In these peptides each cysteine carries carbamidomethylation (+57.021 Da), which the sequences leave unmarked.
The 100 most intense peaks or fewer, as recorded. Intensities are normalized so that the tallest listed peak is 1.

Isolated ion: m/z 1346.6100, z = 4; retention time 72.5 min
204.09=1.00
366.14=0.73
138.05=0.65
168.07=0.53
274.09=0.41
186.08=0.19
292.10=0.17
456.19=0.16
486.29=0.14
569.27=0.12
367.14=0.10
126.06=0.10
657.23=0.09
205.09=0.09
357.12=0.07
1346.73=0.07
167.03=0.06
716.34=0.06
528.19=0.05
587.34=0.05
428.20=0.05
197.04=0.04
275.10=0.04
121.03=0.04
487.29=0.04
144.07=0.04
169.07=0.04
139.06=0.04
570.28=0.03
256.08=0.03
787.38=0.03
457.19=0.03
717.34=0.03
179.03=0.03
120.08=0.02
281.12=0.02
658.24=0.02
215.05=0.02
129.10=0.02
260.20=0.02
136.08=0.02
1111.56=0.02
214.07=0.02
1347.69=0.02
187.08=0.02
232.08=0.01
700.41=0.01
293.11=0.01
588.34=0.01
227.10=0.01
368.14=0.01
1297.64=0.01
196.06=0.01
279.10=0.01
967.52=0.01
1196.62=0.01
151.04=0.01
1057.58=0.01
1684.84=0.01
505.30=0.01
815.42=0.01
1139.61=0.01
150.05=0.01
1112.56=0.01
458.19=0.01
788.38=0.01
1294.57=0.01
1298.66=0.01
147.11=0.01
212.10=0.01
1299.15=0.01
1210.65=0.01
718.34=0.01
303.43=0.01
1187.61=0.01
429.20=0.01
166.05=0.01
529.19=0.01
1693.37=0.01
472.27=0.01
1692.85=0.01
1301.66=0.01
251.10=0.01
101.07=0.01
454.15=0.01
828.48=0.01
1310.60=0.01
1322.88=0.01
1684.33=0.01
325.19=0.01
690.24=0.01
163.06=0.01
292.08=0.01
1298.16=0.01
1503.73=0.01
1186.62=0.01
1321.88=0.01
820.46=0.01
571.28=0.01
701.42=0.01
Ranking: unassigned
Measured neutral mass: 5382.411 Da

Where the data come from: The study covers Homo sapiens and Mycobacterium tuberculosis H37Rv. Experimental condition: material: exhaled breath condensate; extract: total protein, trypsin digest. Proteolysis was carried out with trypsin. Run on Q Exactive HF-X.